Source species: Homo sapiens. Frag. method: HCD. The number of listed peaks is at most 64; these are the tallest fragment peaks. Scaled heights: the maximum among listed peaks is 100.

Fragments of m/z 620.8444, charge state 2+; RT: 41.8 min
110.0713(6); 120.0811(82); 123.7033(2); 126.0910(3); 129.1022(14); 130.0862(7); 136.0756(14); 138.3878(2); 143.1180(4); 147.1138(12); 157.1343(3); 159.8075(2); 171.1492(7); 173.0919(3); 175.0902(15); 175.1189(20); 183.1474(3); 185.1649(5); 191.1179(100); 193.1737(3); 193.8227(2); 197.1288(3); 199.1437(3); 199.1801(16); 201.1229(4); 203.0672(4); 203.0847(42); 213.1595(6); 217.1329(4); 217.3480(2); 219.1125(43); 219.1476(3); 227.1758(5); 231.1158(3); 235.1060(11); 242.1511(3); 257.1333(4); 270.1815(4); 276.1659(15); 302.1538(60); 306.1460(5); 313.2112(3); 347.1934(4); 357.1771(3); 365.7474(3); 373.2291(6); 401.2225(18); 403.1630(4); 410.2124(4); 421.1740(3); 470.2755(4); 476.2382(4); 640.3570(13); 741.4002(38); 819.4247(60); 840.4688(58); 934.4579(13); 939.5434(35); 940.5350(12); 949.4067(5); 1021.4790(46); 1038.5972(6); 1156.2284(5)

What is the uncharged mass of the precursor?
In daltons, 1239.674, from (m/z − 1.00728) × 2.

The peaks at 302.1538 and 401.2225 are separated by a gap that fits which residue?
For a gap of 99.0687, the match is valine (V), with residue mass 99.0684.

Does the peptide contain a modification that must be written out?
No modification to report.

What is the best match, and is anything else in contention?
MAVVVTNHITR (99%)

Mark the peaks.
[(175.1189, "y_1"), (276.1659, "y_2"), (640.3570, "y_5"), (741.4002, "y_6"), (840.4688, "y_7"), (939.5434, "y_8"), (470.2755, "y_8^2"), (1038.5972, "y_9"), (203.0847, "b_2"), (302.1538, "b_3"), (401.2225, "b_4"), (175.0902, "a_2"), (373.2291, "a_4"), (270.1815, "int. AVV"), (110.0713, "immonium H")]